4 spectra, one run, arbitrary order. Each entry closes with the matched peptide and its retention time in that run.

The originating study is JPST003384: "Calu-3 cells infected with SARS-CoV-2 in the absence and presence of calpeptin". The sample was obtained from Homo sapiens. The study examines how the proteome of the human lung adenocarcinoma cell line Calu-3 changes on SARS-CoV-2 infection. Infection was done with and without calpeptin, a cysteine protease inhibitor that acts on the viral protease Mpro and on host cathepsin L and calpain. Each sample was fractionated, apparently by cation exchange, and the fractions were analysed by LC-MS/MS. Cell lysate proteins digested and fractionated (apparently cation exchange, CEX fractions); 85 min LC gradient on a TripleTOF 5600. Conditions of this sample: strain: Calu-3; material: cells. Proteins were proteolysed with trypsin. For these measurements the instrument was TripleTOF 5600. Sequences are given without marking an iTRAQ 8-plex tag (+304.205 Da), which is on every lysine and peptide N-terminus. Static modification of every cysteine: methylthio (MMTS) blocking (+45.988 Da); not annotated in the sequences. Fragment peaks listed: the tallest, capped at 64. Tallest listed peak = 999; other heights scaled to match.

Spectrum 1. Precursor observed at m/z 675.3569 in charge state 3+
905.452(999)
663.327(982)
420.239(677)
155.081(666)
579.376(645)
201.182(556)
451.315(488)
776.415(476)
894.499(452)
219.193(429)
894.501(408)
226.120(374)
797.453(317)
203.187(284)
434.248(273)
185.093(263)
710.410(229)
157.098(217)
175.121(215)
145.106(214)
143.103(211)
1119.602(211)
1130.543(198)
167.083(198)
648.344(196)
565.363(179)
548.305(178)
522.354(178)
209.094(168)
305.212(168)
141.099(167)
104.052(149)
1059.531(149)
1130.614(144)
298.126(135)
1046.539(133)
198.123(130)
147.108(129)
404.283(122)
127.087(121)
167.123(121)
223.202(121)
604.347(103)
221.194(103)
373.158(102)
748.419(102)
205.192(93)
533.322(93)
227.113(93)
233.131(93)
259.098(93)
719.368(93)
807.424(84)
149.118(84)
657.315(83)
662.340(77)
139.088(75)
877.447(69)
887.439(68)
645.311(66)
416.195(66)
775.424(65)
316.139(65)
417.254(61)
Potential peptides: {"DQDLEPGAPSMGAK": "confident, 99%"}
Assignments: {"905.45": "b5", "663.33": "b3", "420.24": "b1", "155.08": "internal PG", "579.38": "y3", "451.32": "y1", "776.42": "b4", "894.50": "y6", "226.12": "internal PGA", "797.45": "y5", "185.09": "internal PS", "710.41": "y4", "157.10": "internal PS-CO", "1119.60": "y9", "1130.54": "b8", "167.08": "internal PS-H2O", "548.31": "b2", "522.35": "y2", "305.21": "whole tag", "104.05": "immonium M", "1059.53": "b7", "127.09": "internal PG-CO", "887.44": "b5-H2O", "645.31": "b3-H2O"}
Retention time: 35.6 min

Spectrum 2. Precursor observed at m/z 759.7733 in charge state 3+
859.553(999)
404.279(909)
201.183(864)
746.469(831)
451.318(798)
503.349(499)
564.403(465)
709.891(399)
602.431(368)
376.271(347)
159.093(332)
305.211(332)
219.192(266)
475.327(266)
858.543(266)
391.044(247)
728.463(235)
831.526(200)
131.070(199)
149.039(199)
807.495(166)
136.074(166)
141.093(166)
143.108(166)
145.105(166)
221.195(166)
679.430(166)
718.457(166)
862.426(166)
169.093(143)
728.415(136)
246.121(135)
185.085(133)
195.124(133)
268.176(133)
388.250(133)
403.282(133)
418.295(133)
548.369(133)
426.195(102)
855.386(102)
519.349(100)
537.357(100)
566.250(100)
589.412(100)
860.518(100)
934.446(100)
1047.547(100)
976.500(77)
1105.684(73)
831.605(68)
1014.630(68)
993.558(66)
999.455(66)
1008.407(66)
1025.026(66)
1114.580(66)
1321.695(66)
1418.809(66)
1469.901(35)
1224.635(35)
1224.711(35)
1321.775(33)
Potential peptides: {"VVVSGLPPSGSWQDLK": "confident, 99%"}
Assignments: {"859.55": "b6", "404.28": "b1", "746.47": "b5", "451.32": "y1", "503.35": "b2", "564.40": "y2", "709.89": "y10^2+", "159.09": "immonium W", "305.21": "whole tag", "728.46": "b5-H2O", "807.50": "y4", "679.43": "y3", "426.20": "internal PPSGS", "993.56": "y5", "1321.70": "y9", "1224.64": "y8"}
Retention time: 50.5 min

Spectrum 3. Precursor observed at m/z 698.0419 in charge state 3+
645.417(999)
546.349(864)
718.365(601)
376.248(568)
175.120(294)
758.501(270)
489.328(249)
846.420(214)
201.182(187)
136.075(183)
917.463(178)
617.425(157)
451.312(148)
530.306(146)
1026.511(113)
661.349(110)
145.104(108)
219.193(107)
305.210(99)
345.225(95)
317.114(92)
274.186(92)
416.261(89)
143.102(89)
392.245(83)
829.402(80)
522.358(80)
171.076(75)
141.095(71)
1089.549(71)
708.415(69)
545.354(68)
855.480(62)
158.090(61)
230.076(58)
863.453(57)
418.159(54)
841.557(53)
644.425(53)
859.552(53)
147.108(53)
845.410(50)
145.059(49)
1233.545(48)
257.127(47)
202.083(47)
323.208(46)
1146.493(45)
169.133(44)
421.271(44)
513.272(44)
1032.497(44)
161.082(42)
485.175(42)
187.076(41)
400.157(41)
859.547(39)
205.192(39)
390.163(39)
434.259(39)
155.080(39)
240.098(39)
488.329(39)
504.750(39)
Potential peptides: {"AIGVLTSGGDAQGMNAAVR": "confident, 99%"}
Assignments: {"645.42": "b4", "546.35": "b3", "718.37": "y7", "376.25": "b1", "175.12": "y1", "758.50": "b5", "489.33": "b2", "846.42": "y8", "917.46": "y9", "617.43": "a4", "530.31": "y5", "661.35": "y6", "305.21": "whole tag", "345.23": "y3", "274.19": "y2", "416.26": "y4", "829.40": "y8-NH3", "158.09": "y1-NH3", "230.08": "internal GGD", "841.56": "b6-H2O", "859.55": "b6", "145.06": "internal SG", "1233.55": "y13", "202.08": "internal SGG", "513.27": "y5-NH3", "1032.50": "y10"}
Retention time: 45.6 min

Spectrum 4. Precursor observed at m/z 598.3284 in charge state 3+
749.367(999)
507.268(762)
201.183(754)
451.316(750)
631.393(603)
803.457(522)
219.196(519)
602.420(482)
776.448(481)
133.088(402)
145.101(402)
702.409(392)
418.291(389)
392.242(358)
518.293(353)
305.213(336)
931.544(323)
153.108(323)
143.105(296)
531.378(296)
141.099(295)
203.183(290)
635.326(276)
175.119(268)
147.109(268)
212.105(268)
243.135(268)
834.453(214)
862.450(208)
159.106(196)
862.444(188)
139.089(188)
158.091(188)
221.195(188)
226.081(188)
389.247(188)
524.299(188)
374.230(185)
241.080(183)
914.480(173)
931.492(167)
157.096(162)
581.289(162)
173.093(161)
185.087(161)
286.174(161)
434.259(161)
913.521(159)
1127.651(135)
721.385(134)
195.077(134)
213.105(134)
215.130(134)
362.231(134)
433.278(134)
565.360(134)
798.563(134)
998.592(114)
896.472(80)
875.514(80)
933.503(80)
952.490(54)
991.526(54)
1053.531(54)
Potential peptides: {"SDQNLQTALELTR": "confident, 99%"}
Assignments: {"749.37": "b4", "507.27": "b2", "803.46": "y7", "702.41": "y6", "392.24": "b1", "518.29": "y4", "635.33": "b3", "175.12": "y1", "834.45": "a5", "862.45": "b5", "158.09": "y1-NH3", "389.25": "y3", "914.48": "y8-NH3", "286.17": "internal TAL"}
Retention time: 44.8 min